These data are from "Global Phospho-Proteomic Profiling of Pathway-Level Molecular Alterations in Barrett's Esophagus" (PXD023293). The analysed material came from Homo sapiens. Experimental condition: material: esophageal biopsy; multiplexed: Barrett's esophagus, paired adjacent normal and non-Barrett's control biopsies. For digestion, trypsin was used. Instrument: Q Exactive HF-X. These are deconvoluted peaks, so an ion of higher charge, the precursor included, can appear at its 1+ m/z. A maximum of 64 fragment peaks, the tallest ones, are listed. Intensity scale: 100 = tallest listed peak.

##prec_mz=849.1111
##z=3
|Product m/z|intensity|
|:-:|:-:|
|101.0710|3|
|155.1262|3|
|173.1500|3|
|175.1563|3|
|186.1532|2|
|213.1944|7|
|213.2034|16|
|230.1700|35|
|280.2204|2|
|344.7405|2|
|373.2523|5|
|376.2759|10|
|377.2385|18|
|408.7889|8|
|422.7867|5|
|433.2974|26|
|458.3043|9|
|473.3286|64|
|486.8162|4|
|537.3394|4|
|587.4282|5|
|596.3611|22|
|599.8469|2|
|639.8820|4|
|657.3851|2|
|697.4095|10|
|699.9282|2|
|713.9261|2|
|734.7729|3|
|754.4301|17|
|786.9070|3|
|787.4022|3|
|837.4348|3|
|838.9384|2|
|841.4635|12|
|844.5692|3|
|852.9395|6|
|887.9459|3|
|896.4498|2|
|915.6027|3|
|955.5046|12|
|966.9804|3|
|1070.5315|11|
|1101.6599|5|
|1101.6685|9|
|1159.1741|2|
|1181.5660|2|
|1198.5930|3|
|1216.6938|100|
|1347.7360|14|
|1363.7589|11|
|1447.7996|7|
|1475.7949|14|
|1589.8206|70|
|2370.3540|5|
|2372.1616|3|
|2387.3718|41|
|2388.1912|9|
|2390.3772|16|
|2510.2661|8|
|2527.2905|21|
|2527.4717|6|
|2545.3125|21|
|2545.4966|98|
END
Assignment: (tmt)-K(tmt)TGVAGEDMQDNSGTYGK(tmt) (99%)
Modifications: a TMT 6/10/11-plex tag on the N-terminus, a TMT 6/10/11-plex tag on K1 and a TMT 6/10/11-plex tag on K18; Calculated mass: 2544.3099 Da; Error: +0.6 ppm; Share of listed intensity explained: 47%; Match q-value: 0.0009; Taxon: Homo sapiens; Precursor neutral mass: 2544.311 Da
Labelled peaks: y1 +K(tmt) 376.2759; y2 +G 433.2974; y3 +Y 596.3611; y4 +T 697.4095; y5 +G 754.4301; y6 +S 841.4635; y7 +N 955.5046; y8 +D 1070.5315; y9 +Q 1198.5930; b1 +(tmt)-K(tmt) 587.4282; b2^2 +T 344.7405; b3^2 +G 373.2523; b4 +V 844.5692; b4^2 422.7867; b5 +A 915.6027; b5^2 458.3043; b6^2 +G 486.8162; b7 +E 1101.6685; b8 +D 1216.6938; b9 +M 1347.7360; b10 +Q 1475.7949; b12^2 +DN 852.9395; b13^2 +S 896.4498; y9-NH3 1181.5660; b8-H2O^2 599.8469; b11-H2O^2 786.9070; b11-NH3^2 787.4022; b13-NH3^2 887.9459; b15-NH3^2 966.9804; a10 1447.7996; precursor 2545.3125; imm Q 101.0710; tag ion 230.1700